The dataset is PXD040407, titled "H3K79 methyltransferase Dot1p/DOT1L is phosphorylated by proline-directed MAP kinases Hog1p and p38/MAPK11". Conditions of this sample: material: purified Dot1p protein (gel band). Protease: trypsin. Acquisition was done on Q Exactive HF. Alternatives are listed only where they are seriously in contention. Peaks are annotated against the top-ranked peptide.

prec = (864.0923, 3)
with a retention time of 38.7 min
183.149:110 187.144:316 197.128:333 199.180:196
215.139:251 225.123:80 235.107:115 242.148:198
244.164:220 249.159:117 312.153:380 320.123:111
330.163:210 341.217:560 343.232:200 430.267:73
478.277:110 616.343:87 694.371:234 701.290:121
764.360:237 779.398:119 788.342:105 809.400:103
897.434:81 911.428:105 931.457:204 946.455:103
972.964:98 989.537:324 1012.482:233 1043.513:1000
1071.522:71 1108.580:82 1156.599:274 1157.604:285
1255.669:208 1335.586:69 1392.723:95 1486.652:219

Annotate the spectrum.
ion	m/z
y3	343.232
y4	430.267
y6	694.371
y7	809.400
y8	946.455
y9	1043.513
y10	1156.599
y11	1255.669
y12	1392.723
b2	215.139
b3	330.163
b11	1335.586
b2-H2O	197.128
b3-H2O	312.153
a2	187.144
DFG internal	320.123
PHDYTS internal	701.290
y10 13C	1157.604

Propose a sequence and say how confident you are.
LTDFGISDWYHVIPHDYTSPVK
Chance of being right: 99%
Also possible: nothing close

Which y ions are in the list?
y3, y4, y6, y7, y8, y9, y10, y11 and y12.

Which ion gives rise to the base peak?
The m/z 1043.513 peak is y9, meaning the last 9 residues (PHDYTSPVK), charge 1+.

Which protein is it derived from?
Serine/threonine-protein kinase PTK2/STK2 (PTK2, P47116), residues 404 to 425.

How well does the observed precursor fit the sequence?
The mass error is +0.4 ppm, as the calculated m/z is 864.0919.